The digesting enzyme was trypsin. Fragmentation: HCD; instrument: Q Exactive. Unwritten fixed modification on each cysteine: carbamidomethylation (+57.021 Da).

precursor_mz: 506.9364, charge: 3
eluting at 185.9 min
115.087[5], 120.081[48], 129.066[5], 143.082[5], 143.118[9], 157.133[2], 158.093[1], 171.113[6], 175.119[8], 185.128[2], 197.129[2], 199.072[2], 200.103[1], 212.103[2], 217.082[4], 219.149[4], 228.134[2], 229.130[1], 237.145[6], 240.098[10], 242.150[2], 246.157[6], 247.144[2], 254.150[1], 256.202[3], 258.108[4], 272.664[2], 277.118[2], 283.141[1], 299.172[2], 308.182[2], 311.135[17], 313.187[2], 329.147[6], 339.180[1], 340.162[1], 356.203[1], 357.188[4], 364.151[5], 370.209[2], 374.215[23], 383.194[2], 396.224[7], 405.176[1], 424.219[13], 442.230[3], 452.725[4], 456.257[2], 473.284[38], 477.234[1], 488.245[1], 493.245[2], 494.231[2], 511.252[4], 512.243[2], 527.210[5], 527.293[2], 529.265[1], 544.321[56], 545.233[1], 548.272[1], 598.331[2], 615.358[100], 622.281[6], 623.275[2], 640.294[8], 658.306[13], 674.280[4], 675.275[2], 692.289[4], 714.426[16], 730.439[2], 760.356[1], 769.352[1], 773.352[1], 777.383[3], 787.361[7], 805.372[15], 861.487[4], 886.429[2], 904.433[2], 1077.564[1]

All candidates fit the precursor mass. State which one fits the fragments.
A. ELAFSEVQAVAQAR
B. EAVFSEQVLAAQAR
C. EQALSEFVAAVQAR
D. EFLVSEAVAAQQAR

C, which is EQALSEFVAAVQAR.

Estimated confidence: high, 99%
Assignments: {"y6": 615.358, "y5": 544.321, "immonium F": 120.081, "y4": 473.284, "y3": 374.215, "b3-H2O": 311.135, "y7": 714.426, "b7": 805.372, "b6": 658.306, "b4-H2O": 424.219, "b2-H2O": 240.098, "internal VA-CO": 143.118, "y1": 175.119, "b6-H2O": 640.294, "b7-H2O": 787.361, "y4^2+": 237.145, "y2": 246.157, "internal VA": 171.113, "b3": 329.147, "internal SEF": 364.151, "internal AA-CO": 115.087, "internal AA": 143.082, "internal SE": 217.082, "internal FV-CO": 219.149, "b5-H2O": 511.252, "y8": 861.487, "y3-NH3": 357.188, "b2": 258.108, "b4": 442.230, "a7": 777.383, "b8": 904.433, "internal VQ": 228.134, "internal EF": 277.118, "internal AL-CO": 157.133, "internal VAA": 242.150, "internal QAL": 313.187, "y6^2+": 308.182, "internal AAVQ": 370.209, "internal FV": 247.144, "internal AVQ": 299.172, "b8-H2O": 886.429, "internal AL": 185.128, "internal SE-H2O": 199.072, "y5^2+": 272.664, "y5-NH3": 527.293, "y6-NH3": 598.331, "y4-NH3": 456.257, "y2-NH3": 229.130, "internal LSEF": 477.234, "y1-NH3": 158.093, "y3-H2O": 356.203, "y10": 1077.564, "internal QA": 200.103, "b5": 529.265}